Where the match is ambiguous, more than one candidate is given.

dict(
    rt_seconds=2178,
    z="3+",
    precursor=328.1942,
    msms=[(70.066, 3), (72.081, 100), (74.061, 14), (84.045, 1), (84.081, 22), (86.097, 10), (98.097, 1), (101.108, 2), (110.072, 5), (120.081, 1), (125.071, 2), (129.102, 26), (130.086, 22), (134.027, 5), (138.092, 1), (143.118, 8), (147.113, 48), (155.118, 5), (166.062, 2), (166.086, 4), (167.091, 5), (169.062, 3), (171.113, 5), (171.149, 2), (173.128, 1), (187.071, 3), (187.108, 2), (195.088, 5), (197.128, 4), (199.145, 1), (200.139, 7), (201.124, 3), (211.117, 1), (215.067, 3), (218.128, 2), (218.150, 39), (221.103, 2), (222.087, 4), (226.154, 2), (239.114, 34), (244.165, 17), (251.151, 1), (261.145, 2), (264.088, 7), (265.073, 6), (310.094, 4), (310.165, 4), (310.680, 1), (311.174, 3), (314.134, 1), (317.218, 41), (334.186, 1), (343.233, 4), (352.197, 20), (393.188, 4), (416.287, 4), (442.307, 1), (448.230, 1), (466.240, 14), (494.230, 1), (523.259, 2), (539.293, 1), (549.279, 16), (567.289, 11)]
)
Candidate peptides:
#1 THINTVVAK (99%)
Theoretical neutral mass: 981.5607 Da
Share of listed intensity explained: 80%
Protein match: Reticulon-1 (Rtn1, Q8K0T0)
Residues: 759-767
Protein's organism: Mus musculus
Order not fixed by the main ion series: T1-H2
Marked peaks: y1 +K (147.113) | y1++ (74.061) | y2 +A (218.150) | y3 +V (317.218) | y4 +V (416.287) | b2 +TH (239.114) | b3 +I (352.197) | b4 +N (466.240) | b5 +T (567.289) | y1-H2O (129.102) | y1-NH3 (130.086) | y2-H2O (200.139) | y2-NH3 (201.124) | b2-H2O (221.103) | b3-H2O (334.186) | b4-H2O (448.230) | b5-H2O (549.279) | a2 (211.117) | a5 (539.293) | int(VA-CO) (143.118) | int(VA) (171.113) | int(VV-CO) (171.149) | int(VV) (199.145) | int(HI) (251.151) | Imm-V (72.081) | Imm-K-NH3 (84.081) | Imm-L/I (86.097) | Imm-K (101.108) | Imm-H (110.072)

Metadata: Sample from Mus musculus. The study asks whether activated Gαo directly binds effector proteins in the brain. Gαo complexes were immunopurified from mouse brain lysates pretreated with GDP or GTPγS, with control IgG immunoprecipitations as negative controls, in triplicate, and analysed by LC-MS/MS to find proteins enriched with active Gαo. Sample conditions: material: whole brain lysate immunoprecipitate; treatment: anti-Gαo IP, GTPγS; dose: 100 µM nucleotide; extract: gel plug in-gel tryptic digest. Cleavage enzyme: trypsin. Analysis was carried out on Q Exactive Plus.